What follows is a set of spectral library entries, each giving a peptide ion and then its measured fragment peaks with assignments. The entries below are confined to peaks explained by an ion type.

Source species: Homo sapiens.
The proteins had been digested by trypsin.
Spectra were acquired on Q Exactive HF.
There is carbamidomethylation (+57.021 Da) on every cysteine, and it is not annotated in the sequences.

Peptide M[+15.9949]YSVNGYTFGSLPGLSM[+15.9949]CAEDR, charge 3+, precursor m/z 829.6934
1151.481 100.0 y10;
1087.483 66.1 y10-CH4SO;
576.245 37.8 y10(2+);
884.322 16.8 y7;
1205.498 15.7 b11-H2O;
914.369 14.7 b8-H2O;
820.326 11.6 y7-CH4SO;
650.256 10.6 y5;
1054.431 10.5 y9;
175.119 10.1 y1;
311.105 9.2 b2;
932.381 8.7 b8;
990.437 7.6 y9-CH4SO;
283.111 7.5 a2;
290.147 6.7 y2;
733.290 5.7 y6-CH4SO;
997.416 5.4 y8;
831.328 5.4 b7;
268.165 5.1 internal-LPG;
1133.473 4.8 y10-H2O;
797.293 4.6 y6;
813.326 4.6 b7-H2O;
490.226 4.5 y4;
479.196 4.1 b4-H2O;
814.318 3.9 b7-NH3;
1136.459 3.7 b10;
611.251 3.6 b5
Posterior probability: 0.99

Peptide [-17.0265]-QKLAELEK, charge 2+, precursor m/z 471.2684
129.102 100.0 y1-H2O;
86.097 48.7 imm. L/I;
84.081 40.8 imm. K-NH3;
518.281 35.5 y4;
147.113 34.1 y1;
276.155 31.9 y2;
258.144 27.7 y2-H2O;
130.086 22.6 y1-NH3;
666.382 12.9 b6;
242.186 10.6 internal-KL;
240.133 9.6 b2;
102.055 8.5 imm. E;
535.285 8.2 b5-H2O;
500.270 6.3 y4-H2O;
243.133 4.1 internal-EL;
212.140 2.7 a2;
353.215 2.1 b3
Posterior probability: 0.85
Runners-up: [-17.0265]-QKLALEEK, probability 0.10

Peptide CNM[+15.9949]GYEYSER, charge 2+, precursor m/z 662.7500
903.385 100.0 y7;
683.300 56.9 y5;
554.256 43.7 y4;
133.043 42.7 a1;
275.081 34.7 b2;
1050.414 30.7 y8;
986.419 28.0 y8-CH4SO;
846.358 27.1 y6;
175.119 22.0 y1;
258.054 20.1 b2-NH3;
391.193 10.3 y3;
358.117 9.4 b3-CH4SO;
665.289 9.0 y5-H2O;
257.071 8.0 b2-H2O
Posterior probability: 0.99

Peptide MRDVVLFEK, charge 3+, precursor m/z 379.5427
120.081 100.0 imm. F;
86.097 30.1 imm. L/I;
502.242 28.0 b4;
536.305 22.2 y4;
129.103 17.6 y1-H2O;
403.175 16.6 b3;
147.113 16.1 y1;
601.310 15.9 b5;
423.223 14.9 y3;
84.081 12.8 imm. K-NH3;
258.144 12.3 y2-H2O;
276.155 7.6 y2;
474.249 7.1 a4;
573.317 4.2 a5;
130.086 3.2 y1-NH3
Posterior probability: 0.99